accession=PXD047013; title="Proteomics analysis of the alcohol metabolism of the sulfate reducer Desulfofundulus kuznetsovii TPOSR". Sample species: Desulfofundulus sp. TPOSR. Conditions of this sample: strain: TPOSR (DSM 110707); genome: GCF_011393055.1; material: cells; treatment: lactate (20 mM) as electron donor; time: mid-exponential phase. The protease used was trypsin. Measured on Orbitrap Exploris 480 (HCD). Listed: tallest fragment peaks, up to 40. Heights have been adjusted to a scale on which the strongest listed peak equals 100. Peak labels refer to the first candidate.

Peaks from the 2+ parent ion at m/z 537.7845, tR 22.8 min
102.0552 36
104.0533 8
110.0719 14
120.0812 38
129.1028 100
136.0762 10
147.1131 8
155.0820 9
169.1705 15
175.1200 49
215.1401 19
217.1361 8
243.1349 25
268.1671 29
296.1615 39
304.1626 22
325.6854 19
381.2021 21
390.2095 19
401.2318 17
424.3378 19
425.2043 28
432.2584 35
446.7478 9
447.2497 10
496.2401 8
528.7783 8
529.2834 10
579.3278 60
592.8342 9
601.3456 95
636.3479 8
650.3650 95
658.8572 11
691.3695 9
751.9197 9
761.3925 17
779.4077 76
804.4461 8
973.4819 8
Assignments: immonium E 102.0552, immonium F 120.0812, a(2) 155.0820, y(1) 175.1200, internal IE-CO 215.1401, internal IE 243.1349, a(3) 268.1671, b(3) 296.1615, y(2) 304.1626, y(5)++ 325.6854, y(6)-H2O++ 381.2021, y(6)++ 390.2095, b(4) 425.2043, y(3) 432.2584, y(7)++ 446.7478, y(7)++ isotope 447.2497, b(5) 496.2401, precursor-H2O++ 528.7783, precursor-H2O++ isotope 529.2834, y(4) 579.3278, y(5) 650.3650, y(6)-H2O 761.3925, y(6) 779.4077
Ranking:
- (pyro)-QAIEAFKER [confident, 99%]
Theoretical neutral mass: 1073.5506 Da
Error: +3.6 ppm
Explained intensity: 66%
Bond coverage: 7 of 8
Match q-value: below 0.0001